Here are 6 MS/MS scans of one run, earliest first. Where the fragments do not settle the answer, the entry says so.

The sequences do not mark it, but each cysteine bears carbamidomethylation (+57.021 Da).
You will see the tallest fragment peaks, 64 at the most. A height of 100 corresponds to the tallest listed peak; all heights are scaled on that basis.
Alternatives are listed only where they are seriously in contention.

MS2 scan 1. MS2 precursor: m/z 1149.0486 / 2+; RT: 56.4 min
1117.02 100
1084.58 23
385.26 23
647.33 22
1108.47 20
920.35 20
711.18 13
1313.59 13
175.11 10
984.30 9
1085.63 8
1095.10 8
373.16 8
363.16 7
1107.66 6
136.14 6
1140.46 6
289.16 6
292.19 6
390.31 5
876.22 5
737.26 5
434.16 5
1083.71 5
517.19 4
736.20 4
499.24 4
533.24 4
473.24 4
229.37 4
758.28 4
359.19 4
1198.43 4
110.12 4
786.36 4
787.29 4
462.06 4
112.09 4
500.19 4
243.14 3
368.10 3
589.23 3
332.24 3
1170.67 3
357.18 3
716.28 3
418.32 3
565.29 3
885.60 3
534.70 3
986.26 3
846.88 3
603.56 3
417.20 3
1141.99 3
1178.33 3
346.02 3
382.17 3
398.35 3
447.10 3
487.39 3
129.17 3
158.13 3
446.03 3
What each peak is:
  175.11 y1
  289.16 y3
  390.31 y4
  711.18 y7
  984.30 y10
  385.26 b3
  786.36 b6
  885.60 b7
  1313.59 b11
  158.13 y1-NH3
  373.16 y4-NH3
  647.33 y13-H2O++
  368.10 b3-NH3
  129.17 a1
  357.18 a3
  758.28 a6
  1170.67 a10
Putative peptide: RVEPW[+3.9949]NVTLVDTGDSSM[+15.9949]TGGR
Assignment confidence: 85%
Alternative assignments: another sequence or form 15%
Formula: C94H153N29O36S
Calculated mass: 2296.0754 Da

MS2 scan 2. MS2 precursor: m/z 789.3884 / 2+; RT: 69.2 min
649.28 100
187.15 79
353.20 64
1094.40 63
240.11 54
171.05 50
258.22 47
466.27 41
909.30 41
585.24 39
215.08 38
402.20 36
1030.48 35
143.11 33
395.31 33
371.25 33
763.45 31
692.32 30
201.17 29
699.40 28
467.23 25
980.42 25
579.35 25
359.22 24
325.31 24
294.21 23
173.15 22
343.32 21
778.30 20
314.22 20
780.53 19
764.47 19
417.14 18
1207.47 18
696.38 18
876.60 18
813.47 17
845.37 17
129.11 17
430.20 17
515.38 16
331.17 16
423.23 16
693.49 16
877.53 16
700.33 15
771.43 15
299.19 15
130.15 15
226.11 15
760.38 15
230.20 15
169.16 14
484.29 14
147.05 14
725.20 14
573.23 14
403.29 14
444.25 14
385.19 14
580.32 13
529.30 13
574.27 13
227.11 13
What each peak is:
  147.05 y1
  294.21 y2
  395.31 y3
  466.27 y4
  579.35 y5
  692.32 y6
  763.45 y7
  876.60 y8
  215.08 b2
  444.25 b4
  573.23 b5
  129.11 y1-H2O
  187.15 a2
  780.53 parent-H2O++
  693.49 y6 iso1
  764.47 y7 iso1
Putative peptide: DVNDEQ[+0.9840]LALIATM[+15.9949]K
Assignment confidence: 65%
Alternative assignments: DVN[+0.9840]DEQLALIATM[+15.9949]K 15%; DVNDEQLALIATM[+15.9949]K via the M+1 peak 5%

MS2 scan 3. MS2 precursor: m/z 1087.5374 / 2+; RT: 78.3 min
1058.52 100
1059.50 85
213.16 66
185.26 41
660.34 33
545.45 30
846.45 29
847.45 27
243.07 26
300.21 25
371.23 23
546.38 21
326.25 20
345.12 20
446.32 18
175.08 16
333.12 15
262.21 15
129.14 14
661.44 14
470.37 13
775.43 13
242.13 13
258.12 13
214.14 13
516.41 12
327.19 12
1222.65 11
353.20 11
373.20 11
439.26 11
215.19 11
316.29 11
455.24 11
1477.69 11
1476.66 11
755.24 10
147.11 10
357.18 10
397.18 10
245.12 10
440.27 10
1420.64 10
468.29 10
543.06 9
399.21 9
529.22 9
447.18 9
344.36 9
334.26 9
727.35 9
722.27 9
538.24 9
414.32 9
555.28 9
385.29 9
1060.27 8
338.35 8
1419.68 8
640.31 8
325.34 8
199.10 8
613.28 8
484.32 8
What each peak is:
  175.08 y1
  262.21 y2
  333.12 y3
  446.32 y4
  545.45 y5
  660.34 y6
  775.43 y7
  846.45 y8
  1058.52 y10
  1419.68 y13
  1476.66 y14
  213.16 b2
  326.25 b3
  455.24 b4
  245.12 y2-NH3
  185.26 a2
  484.32 a5
  555.28 a6
  727.35 a8
  661.44 y6 iso1
  1059.50 y10 iso1
  1477.69 y14 iso1
Putative peptide: LVLEGAN[+0.9840]GPTYPDADDVLASR
Assignment confidence: 90%
Formula: C94H148N24O35
Calculated mass: 2173.0539 Da

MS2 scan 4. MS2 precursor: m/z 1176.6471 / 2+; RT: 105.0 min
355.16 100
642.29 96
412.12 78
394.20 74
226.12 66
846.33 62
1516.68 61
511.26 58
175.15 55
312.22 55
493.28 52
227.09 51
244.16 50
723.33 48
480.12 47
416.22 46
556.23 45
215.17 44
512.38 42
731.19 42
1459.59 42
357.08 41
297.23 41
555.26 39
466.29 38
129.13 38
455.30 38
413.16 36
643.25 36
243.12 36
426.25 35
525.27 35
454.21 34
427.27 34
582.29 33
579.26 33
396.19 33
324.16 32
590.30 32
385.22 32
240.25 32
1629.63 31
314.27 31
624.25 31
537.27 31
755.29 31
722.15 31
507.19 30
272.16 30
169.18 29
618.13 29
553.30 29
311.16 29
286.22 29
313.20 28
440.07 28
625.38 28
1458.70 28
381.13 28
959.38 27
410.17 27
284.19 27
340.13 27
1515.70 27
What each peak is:
  175.15 y1
  416.22 y3
  642.29 y5
  755.29 y6
  1458.70 y12
  1515.70 y13
  226.12 b3
  297.23 b4
  412.12 b5
  511.26 b6
  723.33 b8
  286.22 y2-NH3
  394.20 b5-H2O
  493.28 b6-H2O
  582.29 a7
  643.25 y5 iso1
Putative peptide: GPAADVVLLGPQIAYMLPEIQR via the M+1 peak
Assignment confidence: 98%
Formula: C107H175N27O30S
Calculated mass: 2350.2719 Da

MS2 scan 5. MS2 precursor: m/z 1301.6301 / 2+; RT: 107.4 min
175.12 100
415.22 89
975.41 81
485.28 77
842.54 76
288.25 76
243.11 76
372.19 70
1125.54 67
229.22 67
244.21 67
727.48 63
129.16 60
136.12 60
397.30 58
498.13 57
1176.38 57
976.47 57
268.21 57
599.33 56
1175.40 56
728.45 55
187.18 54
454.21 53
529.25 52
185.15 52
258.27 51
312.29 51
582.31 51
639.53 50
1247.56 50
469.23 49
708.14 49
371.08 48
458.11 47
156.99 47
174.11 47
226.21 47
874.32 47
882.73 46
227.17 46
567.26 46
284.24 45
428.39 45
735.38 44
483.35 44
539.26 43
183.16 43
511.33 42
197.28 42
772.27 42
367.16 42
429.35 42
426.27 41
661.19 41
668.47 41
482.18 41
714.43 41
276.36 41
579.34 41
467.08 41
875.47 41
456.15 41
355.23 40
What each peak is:
  175.12 y1
  485.28 y3
  599.33 y4
  875.47 y6
  1247.56 y10
  187.18 b2
  415.22 b4
  258.27 a3
  136.12 imm. Y
Putative peptide: EGVEIQNENQTLASITFQ[+0.9840]NYFR
Assignment confidence: 50%
Alternative assignments: EGVEIQNENQTLASITFQN[+0.9840]YFR 15%; another sequence or form 35%
These differ only in where the modification sits.

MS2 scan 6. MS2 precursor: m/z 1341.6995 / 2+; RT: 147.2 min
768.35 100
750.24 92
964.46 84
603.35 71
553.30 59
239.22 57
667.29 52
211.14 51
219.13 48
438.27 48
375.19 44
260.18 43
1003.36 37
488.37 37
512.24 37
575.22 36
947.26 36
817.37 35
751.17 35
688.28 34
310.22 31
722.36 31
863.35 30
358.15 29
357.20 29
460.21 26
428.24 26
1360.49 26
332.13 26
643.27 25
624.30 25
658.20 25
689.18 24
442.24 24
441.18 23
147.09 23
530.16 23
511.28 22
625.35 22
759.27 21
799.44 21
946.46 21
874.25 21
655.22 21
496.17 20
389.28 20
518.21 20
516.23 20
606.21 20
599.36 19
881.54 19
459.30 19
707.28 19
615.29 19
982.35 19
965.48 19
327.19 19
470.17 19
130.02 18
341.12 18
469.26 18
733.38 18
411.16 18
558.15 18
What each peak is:
  147.09 y1
  260.18 y2
  375.19 y3
  488.37 y4
  603.35 y5
  817.37 y7
  946.46 y8
  1003.36 y9
  239.22 b2
  310.22 b3
  438.27 b4
  553.30 b5
  667.29 b6
  768.35 b7
  881.54 b8
  130.02 y1-NH3
  357.20 y3-H2O
  358.15 y3-NH3
  799.44 y7-H2O
  964.46 b9-H2O
  211.14 a2
Putative peptide: [+26.0157]-VLAQDNTLTIQVGANDGETIDIDLK
Assignment confidence: 90%
Calculated mass: 2681.3760 Da

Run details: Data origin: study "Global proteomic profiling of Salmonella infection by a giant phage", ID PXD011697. Biological source: Salmonella phage SPN3US. Sample conditions: material: cells; medium: M9CA medium with glucose. Enzyme used for proteolysis: trypsin. Acquisition was done on Orbitrap Fusion Lumos. Fragment tolerance: 0.5 m/z.